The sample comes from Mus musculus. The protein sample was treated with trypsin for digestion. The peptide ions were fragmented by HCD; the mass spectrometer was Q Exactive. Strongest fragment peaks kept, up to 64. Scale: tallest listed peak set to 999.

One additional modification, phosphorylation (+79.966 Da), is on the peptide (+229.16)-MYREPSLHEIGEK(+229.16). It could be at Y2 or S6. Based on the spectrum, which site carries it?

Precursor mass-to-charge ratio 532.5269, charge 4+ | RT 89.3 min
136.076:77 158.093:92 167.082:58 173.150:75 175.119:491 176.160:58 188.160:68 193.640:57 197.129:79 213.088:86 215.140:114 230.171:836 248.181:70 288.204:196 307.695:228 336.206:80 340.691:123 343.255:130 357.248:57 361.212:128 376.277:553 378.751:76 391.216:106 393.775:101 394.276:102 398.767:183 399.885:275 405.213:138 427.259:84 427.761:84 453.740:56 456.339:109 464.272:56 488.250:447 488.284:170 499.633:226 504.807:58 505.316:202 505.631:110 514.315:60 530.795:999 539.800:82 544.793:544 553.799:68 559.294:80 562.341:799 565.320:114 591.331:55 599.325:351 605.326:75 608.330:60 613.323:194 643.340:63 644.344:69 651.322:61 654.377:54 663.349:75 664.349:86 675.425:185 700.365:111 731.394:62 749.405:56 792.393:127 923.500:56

Assigned site S6: (+229.16)-MYREPS(+79.97)LHEIGEK(+229.16). The fragment evidence, b3++ at 340.691, b4++ at 405.213 and b5++ at 453.740, agrees with S6 but not with Y2.

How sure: 0.99
Annotation: 136.076 imm. Y; 230.171 intact tag; 340.691 b3++; 361.212 b1; 376.277 y1; 405.213 b4++; 453.740 b5++; 488.250 b6-H3PO4++; 505.316 y2; 544.793 b7-H3PO4++; 562.341 y3; 613.323 b8-H3PO4++; 651.322 y9-NH3++; 663.349 b3-NH3; 675.425 y4; 792.393 b4-NH3